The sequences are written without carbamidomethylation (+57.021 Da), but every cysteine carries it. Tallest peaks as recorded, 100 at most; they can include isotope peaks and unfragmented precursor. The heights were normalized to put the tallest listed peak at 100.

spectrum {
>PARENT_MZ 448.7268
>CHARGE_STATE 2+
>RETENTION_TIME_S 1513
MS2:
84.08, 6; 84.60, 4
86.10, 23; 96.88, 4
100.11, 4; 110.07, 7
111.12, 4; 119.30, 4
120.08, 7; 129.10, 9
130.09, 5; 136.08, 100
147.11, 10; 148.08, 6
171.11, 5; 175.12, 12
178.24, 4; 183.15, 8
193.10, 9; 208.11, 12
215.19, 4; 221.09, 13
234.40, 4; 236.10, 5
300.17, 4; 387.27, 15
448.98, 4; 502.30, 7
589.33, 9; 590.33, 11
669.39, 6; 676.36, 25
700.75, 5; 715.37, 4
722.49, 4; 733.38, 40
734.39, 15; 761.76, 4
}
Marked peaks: 175.12 -> y1, 387.27 -> y3, 502.30 -> y4, 589.33 -> y5, 676.36 -> y6, 733.38 -> y7, 221.09 -> b2, 715.37 -> y7-H2O, 193.10 -> a2, 86.10 -> imm(L/I), 136.08 -> imm(Y), 734.39 -> y7 13C
Possible peptides:
1. YGSSDLVR (0.99)
Formula: C38H61N11O14 | Calculated monoisotopic mass: 895.4399 Da | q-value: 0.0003

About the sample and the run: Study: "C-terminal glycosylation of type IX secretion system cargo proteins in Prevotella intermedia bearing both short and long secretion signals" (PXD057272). This one is from Prevotella intermedia ATCC 25611 = DSM 20706. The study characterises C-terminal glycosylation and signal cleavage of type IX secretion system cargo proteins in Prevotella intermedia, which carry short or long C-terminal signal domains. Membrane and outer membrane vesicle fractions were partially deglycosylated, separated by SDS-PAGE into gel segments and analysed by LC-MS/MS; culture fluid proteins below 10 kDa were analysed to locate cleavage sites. Experimental condition: strain: ATCC 25611; medium: brain-heart infusion and tryptic soy broth with hemin, vitamin K and cysteine; time: 24 h growth. Protease used: trypsin. MS used: Orbitrap Fusion Lumos.